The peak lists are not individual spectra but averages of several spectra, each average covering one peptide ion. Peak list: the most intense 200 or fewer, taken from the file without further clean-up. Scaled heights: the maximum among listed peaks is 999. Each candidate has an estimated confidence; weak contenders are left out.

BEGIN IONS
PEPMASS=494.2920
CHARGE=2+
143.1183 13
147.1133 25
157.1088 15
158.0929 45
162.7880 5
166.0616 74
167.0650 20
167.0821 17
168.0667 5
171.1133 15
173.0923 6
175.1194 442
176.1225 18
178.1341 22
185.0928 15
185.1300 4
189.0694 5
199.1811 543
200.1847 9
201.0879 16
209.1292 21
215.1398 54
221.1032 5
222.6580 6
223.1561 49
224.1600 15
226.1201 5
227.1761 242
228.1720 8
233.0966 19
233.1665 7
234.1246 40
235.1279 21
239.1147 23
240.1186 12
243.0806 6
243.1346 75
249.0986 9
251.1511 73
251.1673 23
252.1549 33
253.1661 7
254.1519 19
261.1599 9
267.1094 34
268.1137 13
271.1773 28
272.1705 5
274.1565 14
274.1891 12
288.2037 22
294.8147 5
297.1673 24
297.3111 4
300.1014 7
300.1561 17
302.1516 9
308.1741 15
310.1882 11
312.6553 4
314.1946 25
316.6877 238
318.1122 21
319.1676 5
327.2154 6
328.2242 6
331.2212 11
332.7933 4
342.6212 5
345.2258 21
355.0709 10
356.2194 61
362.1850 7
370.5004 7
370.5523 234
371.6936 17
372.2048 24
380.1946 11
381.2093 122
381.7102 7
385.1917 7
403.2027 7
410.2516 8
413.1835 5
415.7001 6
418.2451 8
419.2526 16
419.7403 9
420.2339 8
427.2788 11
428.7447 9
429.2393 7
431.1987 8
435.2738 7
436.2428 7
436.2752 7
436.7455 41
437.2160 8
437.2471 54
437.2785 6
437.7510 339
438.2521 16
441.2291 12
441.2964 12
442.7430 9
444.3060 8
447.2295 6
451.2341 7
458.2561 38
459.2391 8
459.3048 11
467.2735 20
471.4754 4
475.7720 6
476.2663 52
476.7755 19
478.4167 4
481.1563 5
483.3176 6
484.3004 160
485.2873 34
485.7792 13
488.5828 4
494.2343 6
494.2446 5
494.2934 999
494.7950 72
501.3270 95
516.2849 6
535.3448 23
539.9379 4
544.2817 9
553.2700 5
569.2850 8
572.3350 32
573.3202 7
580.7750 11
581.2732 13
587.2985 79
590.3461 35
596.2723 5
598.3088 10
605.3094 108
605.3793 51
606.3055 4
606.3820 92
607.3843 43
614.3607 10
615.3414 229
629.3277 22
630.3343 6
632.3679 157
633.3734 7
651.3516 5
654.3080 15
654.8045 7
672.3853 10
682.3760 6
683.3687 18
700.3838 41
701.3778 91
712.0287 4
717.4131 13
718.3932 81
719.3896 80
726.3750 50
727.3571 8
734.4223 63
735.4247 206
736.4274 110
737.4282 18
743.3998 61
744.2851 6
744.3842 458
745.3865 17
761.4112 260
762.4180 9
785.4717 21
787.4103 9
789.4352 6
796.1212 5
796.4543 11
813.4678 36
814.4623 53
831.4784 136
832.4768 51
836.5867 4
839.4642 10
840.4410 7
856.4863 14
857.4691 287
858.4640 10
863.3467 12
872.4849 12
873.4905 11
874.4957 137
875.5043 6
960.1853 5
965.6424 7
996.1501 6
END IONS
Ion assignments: 175.1194: y1, 331.2212: y2, 444.3060: y3, 501.3270: y4, 251.1673: y4++, 632.3679: y5, 316.6877: y5++, 761.4112: y6, 381.2093: y6++, 874.4957: y7, 437.7510: y7++, 227.1761: b2, 356.2194: b3, 544.2817: b5, 813.4678: b7, 157.1088: y1-H2O, 158.0929: y1-NH3, 314.1946: y2-NH3, 427.2788: y3-NH3, 483.3176: y4-H2O, 484.3004: y4-NH3, 615.3414: y5-NH3, 308.1741: y5-NH3++, 743.3998: y6-H2O, 744.3842: y6-NH3, 372.2048: y6-H2O++, 856.4863: y7-H2O, 857.4691: y7-NH3, 428.7447: y7-H2O++, 429.2393: y7-NH3++, 199.1811: a2, 328.2242: a3, 516.2849: a5, 785.4717: a7, 485.2873: parent-H2O++, 485.7792: parent-NH3++, 494.2934: parent++, 143.1183: internal GL-CO, 171.1133: internal GL, 189.0694: internal MG, 215.1398: internal LE-CO, 243.1346: internal LE, 300.1014: internal EMG-H2O, 302.1516: internal MGL, 318.1122: internal EMG, 327.2154: internal GLR, 431.1987: internal LEMG, 458.2561: internal MGLR, 176.1225: y1 13C, 200.1847: a2 13C, 381.7102: y6++ 13C, 438.2521: y7++ 13C, 494.7950: parent++ 13C, 633.3734: y5 13C, 745.3865: y6-NH3 13C, 762.4180: y6 13C, 858.4640: y7-NH3 13C, 875.5043: y7 13C
Call: LLEMGLRR, high, 99%
Mods: none; Monoisotopic mass: 986.5695 Da; Matched intensity: 63%; Bonds covered: 7 of 7; Protein match: Nicotinate phosphoribosyltransferase (Naprt, Q8CC86); Order not shown by the fragments: none

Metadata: Sampled organism(s): Mus musculus. Fragmentation was done with HCD.